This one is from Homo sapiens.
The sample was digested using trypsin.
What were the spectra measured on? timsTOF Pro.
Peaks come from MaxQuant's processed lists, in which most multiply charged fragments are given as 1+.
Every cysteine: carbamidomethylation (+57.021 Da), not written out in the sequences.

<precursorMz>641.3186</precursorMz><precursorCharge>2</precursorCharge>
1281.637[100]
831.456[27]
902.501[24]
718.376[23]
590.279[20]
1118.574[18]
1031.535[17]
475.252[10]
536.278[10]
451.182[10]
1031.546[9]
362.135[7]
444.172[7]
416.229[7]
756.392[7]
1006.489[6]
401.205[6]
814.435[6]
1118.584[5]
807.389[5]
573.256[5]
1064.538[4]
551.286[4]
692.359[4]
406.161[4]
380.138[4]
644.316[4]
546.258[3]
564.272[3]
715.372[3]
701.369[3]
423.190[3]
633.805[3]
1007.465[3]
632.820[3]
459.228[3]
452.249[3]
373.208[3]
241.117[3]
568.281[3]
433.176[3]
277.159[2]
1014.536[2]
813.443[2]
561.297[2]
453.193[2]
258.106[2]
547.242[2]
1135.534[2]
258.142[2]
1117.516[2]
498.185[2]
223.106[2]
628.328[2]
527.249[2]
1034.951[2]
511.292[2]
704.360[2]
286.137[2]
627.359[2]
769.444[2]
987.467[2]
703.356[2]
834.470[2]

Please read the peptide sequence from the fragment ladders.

Precursor neutral mass is 1280.623 Da (m/z 641.3186, charge state 2+).

The y-ion series, read from the C-terminus, with a start of 19.018 (water plus a proton):
y 475.252: +456.234 = residues left unassigned
y 590.279: +115.027 = D
y 718.376: +128.097 = K
y 831.456: +113.080 = L/I
y 902.501: +71.045 = A
y 1031.535: +129.034 = E
y 1118.574: +87.039 = S
From the end of the y ladder to the whole peptide (MH+): 163.06 = Y

Start at 1.007 (a proton) and follow the b series from the N-terminus:
b 380.138: +379.131 = residues left unassigned
b 451.182: +71.044 = A
b 564.272: +113.090 = L/I
b 692.359: +128.087 = K
b 807.389: +115.030 = D
b 1006.489: +199.100 = a mass that would fit A + Q
b 1135.534: +129.045 = E
Beyond the last b ion, up to the whole peptide (MH+, less water): 128.09 = K

Combined: YSEALKD(199.100 Da)EK. These steps give only the mass of each gap. Mass does not tell L from I, so L stands for either.

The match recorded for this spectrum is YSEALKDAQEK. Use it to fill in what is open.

199.100 = AQ (calculated 199.096)
Total: 1280.625 Da calculated, 1280.623 Da from the precursor.

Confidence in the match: firm, 99%
Labelled peaks: a2 223.106; internal QE 258.106; y2-H2O 258.142; b3-H2O 362.135; b3 380.138; internal SEAL 401.205; y7²⁺ 416.229; a4 423.190; b4-H2O 433.176; internal DAQE 444.172; b4 451.182; y4 475.252; b5-H2O 546.258; b5 564.272; y5-NH3 573.256; y5 590.279; b6 692.359; y6 718.376; b7 807.389; y7-H2O 813.443; y7-NH3 814.435; y7 831.456; y8 902.501; b9 1006.489; y9 1031.535; b10-H2O 1117.516; y10 1118.574; b10 1135.534; precursor 1281.637